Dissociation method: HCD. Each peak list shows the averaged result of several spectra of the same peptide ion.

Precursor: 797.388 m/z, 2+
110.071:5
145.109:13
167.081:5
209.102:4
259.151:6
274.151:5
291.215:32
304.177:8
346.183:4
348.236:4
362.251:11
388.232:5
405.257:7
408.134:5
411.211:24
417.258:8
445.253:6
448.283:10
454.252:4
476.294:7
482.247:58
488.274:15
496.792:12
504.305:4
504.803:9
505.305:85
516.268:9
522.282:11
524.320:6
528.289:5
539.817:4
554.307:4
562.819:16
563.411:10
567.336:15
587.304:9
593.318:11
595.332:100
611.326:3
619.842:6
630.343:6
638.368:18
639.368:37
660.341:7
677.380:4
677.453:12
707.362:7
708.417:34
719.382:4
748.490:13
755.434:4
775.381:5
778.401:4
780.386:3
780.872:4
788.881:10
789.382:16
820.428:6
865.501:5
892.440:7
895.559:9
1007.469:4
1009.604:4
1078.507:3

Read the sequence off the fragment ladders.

The precursor's neutral mass is 1592.761 Da, given m/z 797.388 and charge 2+.

For the y series, read from the C-terminus and start from water plus a proton (19.018):
y1 291.215: +272.197 = K(+144.10)
y2 362.251: +71.036 = A
y(n) 522.282: +160.031 = a gap consistent with C + G
y(n) 593.318: +71.036 = A
y(n) 707.362: +114.044 = N
y(n) 778.401: +71.039 = A
y(n) 892.440: +114.039 = N
y(n) 1007.469: +115.029 = D
y(n) 1078.507: +71.038 = A
From the end of the y ladder to the whole peptide (MH+): 515.26 = an unassigned stretch

From the N-terminus, the b series, with one proton (1.007) as its origin:
b1 259.151: +258.144 = N with the terminal +144.10
b3 516.268: +257.117 = a gap consistent with A + W, or E + Q
b4 587.304: +71.036 = A

These steps get as far as [iTRAQ4plex]-N(257.117 Da)ADNANA(160.031 Da)AK[iTRAQ4plex], leaving the gaps open.

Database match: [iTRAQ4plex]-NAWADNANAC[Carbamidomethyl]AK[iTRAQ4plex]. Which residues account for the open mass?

257.117 Da is AW, whose residues add up to 257.116.
160.031 Da is C[Carbamidomethyl], whose residues add up to 160.031.
Whole peptide: calculated 1592.761 Da, measured 1592.761.

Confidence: 0.99
Annotation: intact tag at 145.109, b1 at 259.151, y1 at 291.215, y2 at 362.251, a3 at 488.274, b3 at 516.268, y3 at 522.282, b4 at 587.304, y4 at 593.318, y5 at 707.362, y6 at 778.401, parent-NH3++ at 788.881, parent-NH3++ 13C at 789.382, y7 at 892.440, y8 at 1007.469, y9 at 1078.507